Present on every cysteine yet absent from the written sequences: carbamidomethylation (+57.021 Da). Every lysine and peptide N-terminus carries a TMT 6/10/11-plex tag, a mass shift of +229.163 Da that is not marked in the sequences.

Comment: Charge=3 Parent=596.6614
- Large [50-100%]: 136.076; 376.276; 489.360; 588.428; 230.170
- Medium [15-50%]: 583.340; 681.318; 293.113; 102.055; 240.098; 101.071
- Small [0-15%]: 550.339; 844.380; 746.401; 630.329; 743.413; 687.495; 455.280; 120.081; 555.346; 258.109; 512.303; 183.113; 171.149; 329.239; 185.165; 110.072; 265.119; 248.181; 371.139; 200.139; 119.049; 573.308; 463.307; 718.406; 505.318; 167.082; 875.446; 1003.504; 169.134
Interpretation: VGS(+79.97)GAYEQVVIK
ID confidence: 99%
Calculated mass: 1786.9636 Da | Backbone bonds with an ion: 7 of 11 | Source protein: EEIG family member 2 (EEIG2, Q5T8I3) | Residues: 348-359 | Taxon: Homo sapiens | Order taken from the database: G2-A5, E7-Q8
Marked peaks: imm(Q) (101.071), imm(E) (102.055), imm(Y) (136.076), intact tag (230.170), int(EQ-H2O) (240.098), int(EQ) (258.109), int(YE-CO) (265.119), int(YE) (293.113), b1+ (329.239), y1+ (376.276), b3-H3PO4+ (455.280), y2+ (489.360), b4-H3PO4+ (512.303), b5-H3PO4+ (583.340), y3+ (588.428), b5+ (681.318), y4+ (687.495), b6-H3PO4+ (746.401), b6+ (844.380), b7-H3PO4+ (875.446), b8-H3PO4+ (1003.504)

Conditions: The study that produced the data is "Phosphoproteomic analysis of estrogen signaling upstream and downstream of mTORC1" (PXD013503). Organism of origin: Homo sapiens. Conditions of this sample: strain: MCF-7; material: cells; mixed conditions: estrogen; estrogen plus rapamycin. Acquisition instrument: Q Exactive.